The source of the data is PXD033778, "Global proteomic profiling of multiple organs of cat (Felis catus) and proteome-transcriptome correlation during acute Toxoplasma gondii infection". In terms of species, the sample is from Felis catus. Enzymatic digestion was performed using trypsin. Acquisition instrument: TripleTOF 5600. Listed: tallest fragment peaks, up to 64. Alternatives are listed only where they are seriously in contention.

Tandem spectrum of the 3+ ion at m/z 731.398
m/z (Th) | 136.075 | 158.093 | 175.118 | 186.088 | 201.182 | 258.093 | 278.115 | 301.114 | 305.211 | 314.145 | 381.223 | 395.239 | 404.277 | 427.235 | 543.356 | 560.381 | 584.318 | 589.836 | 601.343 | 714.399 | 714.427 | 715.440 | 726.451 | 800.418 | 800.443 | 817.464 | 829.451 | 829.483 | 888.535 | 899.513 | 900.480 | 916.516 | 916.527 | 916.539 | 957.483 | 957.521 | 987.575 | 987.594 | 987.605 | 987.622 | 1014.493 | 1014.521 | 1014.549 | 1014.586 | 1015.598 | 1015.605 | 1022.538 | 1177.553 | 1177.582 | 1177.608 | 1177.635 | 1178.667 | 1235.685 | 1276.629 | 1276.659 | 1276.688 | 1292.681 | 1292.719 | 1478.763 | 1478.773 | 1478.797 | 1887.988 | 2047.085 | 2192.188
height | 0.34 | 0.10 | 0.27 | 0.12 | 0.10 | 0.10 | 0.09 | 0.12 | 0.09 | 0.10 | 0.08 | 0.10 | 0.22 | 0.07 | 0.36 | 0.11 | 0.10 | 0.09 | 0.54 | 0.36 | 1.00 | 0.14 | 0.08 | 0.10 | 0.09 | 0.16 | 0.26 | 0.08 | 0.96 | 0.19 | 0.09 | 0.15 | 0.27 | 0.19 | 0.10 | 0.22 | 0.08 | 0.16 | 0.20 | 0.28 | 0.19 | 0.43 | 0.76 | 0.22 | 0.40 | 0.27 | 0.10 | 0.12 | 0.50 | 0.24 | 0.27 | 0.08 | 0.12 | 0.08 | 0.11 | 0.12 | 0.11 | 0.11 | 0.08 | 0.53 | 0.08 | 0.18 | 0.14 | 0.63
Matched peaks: 175.12 = y1+ | 601.34 = y5+ | 714.43 = y6+ | 829.45 = y7+ | 900.48 = y8+ | 957.52 = y9+ | 1014.52 = y10+ | 1177.61 = y11+ | 1276.66 = y12+ | 404.28 = b1+ | 560.38 = b2+ | 817.46 = b4+ | 916.54 = b5+ | 1015.61 = b6+ | 1178.67 = b7+ | 589.84 = b7++ | 1235.69 = b8+ | 1292.72 = b9+ | 1478.77 = b11+ | 158.09 = y1-NH3+ | 584.32 = y5-NH3+ | 543.36 = b2-NH3+ | 800.44 = b4-NH3+ | 899.51 = b5-NH3+ | 1887.99 = b15-NH3+ | 888.54 = a5+ | 987.61 = a6+ | 2192.19 = p+ | 186.09 = int GQ | 258.09 = int PC(cam) | 278.12 = int YGG | 301.11 = int GGAD | 314.15 = int GQQ | 136.08 = imm Y | 305.21 = intact tag
First choice: (itraq8)-VRPC(cam)VVYGGADIGQQIR
Estimated confidence: secure, 99%
Competing matches: none found
Chemical formula: C88[13C]7H158N29[15N]O27S | Calculated monoisotopic mass: 2191.1839 Da